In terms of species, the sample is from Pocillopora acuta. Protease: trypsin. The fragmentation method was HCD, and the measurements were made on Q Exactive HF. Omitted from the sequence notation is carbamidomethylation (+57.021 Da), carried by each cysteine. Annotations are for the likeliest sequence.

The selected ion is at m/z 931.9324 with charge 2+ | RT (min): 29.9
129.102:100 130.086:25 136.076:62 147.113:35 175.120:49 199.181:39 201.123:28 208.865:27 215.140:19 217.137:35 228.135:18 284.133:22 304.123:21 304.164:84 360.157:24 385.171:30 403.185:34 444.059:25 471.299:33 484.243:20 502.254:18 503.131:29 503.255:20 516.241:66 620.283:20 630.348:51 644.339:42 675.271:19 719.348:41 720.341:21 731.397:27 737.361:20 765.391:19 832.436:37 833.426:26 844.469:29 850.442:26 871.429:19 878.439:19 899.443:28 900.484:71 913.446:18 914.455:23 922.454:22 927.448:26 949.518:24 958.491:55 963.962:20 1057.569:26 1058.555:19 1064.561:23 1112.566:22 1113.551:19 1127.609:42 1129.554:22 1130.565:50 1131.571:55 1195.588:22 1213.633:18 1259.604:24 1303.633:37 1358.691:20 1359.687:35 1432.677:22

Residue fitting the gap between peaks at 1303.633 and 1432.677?
The two peaks differ by 129.044; this matches glutamate (E), residue mass 129.043.

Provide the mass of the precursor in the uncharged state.
Using (m/z − 1.00728) × 2, the mass is 1861.850 Da.

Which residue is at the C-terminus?
Arginine, written R.

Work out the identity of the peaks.
- y1, 175.120
- a2, 217.137
- y2, 304.164
- b3, 360.157
- y4, 516.241
- y5, 644.339
- b6, 675.271
- y7, 844.469
- y8, 958.491
- y9, 1057.569
- y11, 1303.633
- y12, 1432.677

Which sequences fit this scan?
MLDAEDMVNTVKPDER
Estimated probability: 99%

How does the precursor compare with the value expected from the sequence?
Against the calculated m/z of 931.9348, the error is -2.5 ppm.

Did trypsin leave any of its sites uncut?
No missed cleavages.

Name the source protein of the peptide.
Alpha-actinin (pdam_00002880, A0A3M6U9E3, Pocillopora damicornis), residues 218 to 233 (other genes whose proteins hold it: 1).

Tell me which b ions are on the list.
b3 and b6.